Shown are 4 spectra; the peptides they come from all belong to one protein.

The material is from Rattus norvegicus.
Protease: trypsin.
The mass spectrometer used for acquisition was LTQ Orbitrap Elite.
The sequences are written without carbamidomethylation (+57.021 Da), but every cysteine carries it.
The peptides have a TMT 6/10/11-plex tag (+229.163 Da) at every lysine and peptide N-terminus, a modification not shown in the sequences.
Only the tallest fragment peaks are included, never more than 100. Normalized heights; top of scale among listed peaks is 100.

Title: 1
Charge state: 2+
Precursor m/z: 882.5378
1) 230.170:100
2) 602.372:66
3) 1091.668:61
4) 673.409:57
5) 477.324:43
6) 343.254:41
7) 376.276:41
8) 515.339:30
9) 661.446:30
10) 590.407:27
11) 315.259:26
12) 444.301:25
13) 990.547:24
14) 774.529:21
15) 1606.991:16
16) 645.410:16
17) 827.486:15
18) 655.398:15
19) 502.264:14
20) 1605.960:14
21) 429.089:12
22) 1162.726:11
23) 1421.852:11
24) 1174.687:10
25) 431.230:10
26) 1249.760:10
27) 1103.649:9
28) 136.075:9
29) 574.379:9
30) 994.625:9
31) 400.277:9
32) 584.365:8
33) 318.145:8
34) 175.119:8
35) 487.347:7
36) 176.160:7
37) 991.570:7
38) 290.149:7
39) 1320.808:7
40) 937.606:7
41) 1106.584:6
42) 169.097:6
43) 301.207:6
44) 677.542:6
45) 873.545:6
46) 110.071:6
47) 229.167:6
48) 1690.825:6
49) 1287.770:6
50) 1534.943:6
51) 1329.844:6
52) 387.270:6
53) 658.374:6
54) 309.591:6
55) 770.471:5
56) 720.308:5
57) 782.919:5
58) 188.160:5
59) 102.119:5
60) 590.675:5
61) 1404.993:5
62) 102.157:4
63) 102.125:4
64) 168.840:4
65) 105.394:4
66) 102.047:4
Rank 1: LTASAPGYLAITK (prob. 99%)
Assigned peaks: 230.170 (cleaved tag); 602.372 (b4); 1091.668 (y8); 673.409 (b5); 477.324 (y2); 343.254 (b1); 376.276 (y1); 515.339 (b3); 661.446 (y4); 590.407 (y3); 315.259 (a1); 444.301 (b2); 990.547 (b8); 774.529 (y5); 645.410 (a5); 827.486 (b7); 655.398 (b5-18); 502.264 (PGYLA internal); 431.230 (PGYL internal); 136.075 (Y immonium); 574.379 (a4); 994.625 (y7); 584.365 (b4-18); 318.145 (PGY internal); 487.347 (a3); 937.606 (y6); 169.097 (AP internal); 873.545 (prec-18^2); 1287.770 (b11); 770.471 (b6)

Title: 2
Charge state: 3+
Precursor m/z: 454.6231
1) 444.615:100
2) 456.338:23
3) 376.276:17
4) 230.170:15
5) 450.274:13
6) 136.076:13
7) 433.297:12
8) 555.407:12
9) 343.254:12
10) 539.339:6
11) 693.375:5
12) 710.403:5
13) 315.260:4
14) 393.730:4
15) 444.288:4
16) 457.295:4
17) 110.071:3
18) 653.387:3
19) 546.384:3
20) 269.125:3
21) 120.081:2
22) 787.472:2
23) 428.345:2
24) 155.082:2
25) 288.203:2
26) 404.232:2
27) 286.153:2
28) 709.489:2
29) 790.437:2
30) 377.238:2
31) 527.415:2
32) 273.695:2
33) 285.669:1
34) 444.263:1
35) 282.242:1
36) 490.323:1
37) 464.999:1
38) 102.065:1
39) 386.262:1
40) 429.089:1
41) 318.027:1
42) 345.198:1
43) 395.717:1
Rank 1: LLVPGNYK (prob. 99%)
Assigned peaks: 456.338 (b2); 376.276 (y1); 230.170 (cleaved tag); 136.076 (Y immonium); 555.407 (b3); 343.254 (b1); 539.339 (y2); 693.375 (y4-17); 710.403 (y4); 315.260 (a1); 653.387 (y3); 269.125 (PGN internal); 428.345 (a2); 404.232 (y5^2); 790.437 (y5-17); 527.415 (a3); 395.717 (y5-17^2)

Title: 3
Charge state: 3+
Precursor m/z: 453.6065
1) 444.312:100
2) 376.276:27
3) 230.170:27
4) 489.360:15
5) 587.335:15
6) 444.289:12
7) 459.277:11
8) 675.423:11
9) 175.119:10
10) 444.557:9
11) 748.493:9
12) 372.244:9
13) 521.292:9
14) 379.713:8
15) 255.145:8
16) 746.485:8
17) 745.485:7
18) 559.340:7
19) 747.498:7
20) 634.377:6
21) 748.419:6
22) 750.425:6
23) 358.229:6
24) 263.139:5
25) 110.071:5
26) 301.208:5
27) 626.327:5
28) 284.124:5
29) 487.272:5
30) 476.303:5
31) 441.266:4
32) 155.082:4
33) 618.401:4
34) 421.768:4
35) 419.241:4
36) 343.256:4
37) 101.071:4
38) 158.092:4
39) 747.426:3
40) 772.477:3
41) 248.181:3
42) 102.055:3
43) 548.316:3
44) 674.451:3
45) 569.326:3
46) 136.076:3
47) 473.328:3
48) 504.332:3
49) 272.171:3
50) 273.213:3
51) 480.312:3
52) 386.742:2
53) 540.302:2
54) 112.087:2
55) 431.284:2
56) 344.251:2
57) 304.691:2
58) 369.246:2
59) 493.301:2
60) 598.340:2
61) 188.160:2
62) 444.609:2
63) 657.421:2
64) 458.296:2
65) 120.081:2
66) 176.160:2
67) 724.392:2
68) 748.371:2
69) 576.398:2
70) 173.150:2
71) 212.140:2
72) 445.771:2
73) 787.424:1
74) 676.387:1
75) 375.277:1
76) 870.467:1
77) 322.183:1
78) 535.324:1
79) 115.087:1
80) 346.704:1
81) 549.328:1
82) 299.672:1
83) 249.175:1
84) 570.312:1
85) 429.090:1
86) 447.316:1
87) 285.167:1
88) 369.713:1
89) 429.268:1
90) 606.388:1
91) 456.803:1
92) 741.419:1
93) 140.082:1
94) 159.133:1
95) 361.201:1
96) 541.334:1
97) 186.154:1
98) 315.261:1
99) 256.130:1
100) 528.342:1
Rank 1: AASQPGELK (prob. 99%)
Assigned peaks: 376.276 (y1); 230.170 (cleaved tag); 489.360 (y2); 587.335 (b4); 459.277 (b3); 675.423 (y4); 372.244 (b2); 521.292 (y8-17^2); 559.340 (a4); 301.208 (b1); 284.124 (PGE internal); 441.266 (b3-18); 618.401 (y3); 101.071 (Q immonium); 772.477 (y5); 102.055 (E immonium); 569.326 (b4-18); 273.213 (a1); 386.742 (y5^2); 431.284 (a3); 344.251 (a2); 570.312 (b4-17)

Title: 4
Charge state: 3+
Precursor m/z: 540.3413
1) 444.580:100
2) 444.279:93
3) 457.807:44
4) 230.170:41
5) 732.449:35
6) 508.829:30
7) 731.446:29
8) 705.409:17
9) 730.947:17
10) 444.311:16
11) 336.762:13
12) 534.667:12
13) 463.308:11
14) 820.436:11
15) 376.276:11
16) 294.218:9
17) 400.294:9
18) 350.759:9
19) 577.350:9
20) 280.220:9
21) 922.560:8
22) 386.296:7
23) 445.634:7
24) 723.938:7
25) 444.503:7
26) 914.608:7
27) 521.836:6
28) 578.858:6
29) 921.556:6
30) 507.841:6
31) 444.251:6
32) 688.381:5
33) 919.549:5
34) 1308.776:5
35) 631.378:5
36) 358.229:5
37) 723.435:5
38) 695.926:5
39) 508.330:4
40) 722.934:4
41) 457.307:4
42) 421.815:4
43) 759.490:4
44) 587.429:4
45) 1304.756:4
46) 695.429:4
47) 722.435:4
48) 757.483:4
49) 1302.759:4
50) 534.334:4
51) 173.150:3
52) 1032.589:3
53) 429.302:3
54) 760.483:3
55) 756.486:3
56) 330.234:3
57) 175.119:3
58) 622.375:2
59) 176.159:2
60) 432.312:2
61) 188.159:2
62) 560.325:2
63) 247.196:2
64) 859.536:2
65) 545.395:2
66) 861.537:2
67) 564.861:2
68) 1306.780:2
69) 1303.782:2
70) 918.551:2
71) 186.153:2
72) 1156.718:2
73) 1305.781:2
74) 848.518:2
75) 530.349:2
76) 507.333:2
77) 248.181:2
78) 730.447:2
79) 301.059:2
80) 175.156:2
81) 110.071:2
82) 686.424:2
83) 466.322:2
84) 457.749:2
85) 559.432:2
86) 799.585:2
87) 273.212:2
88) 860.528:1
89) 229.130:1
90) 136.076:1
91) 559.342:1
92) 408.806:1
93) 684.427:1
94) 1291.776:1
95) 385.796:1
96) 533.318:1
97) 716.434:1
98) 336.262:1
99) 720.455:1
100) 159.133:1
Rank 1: KIVDQNSK (prob. 99%)
Assigned peaks: 457.807 (b4^2); 230.170 (cleaved tag); 705.409 (y4); 534.667 (prec-17^3); 463.308 (y2); 820.436 (y5); 376.276 (y1); 294.218 (b1^2); 400.294 (b3^2); 350.759 (b2^2); 577.350 (y3); 914.608 (b4); 521.836 (b5^2); 578.858 (b6^2); 688.381 (y4-17); 587.429 (b1); 534.334 (prec-18^3); 1032.589 (y7); 622.375 (b7^2); 560.325 (y3-17); 1156.718 (b6); 559.432 (a1); 799.585 (b3); 559.342 (y3-18)

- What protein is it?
  Carboxypeptidase E (Cpe, P15087).

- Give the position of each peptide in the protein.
  AASQPGELK (165-173), KIVDQNSK (217-224), LLVPGNYK (413-420), LTASAPGYLAITK (421-433).

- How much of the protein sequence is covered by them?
  Residues covered: 38; residues in the protein: 476; coverage: 8%.